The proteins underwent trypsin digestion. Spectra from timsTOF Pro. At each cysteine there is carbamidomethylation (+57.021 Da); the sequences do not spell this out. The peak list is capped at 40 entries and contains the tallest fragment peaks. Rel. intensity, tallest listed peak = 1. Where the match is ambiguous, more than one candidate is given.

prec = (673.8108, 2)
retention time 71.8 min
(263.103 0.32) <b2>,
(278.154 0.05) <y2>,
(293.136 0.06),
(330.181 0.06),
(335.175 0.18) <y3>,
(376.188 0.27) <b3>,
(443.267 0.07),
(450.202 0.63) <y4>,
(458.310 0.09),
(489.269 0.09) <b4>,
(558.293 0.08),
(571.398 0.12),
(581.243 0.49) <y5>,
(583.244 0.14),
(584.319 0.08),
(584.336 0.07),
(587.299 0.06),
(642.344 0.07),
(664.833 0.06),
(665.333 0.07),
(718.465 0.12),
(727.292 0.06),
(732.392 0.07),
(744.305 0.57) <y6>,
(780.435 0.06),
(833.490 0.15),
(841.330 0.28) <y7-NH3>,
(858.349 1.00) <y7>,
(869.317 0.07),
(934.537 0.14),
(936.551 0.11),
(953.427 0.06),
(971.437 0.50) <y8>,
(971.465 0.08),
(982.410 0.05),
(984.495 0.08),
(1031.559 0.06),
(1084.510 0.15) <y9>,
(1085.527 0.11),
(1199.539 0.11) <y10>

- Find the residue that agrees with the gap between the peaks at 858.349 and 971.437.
  The spacing of 113.088 matches leucine or isoleucine (L/I), whose residue mass is 113.084.

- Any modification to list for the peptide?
  Yes, the peptide carries deamidation on N8.

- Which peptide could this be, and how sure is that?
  {"FDIINYMN(deam)GMK": 0.99}

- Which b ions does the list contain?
  b2, b3 and b4.

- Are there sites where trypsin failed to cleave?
  Count: 0.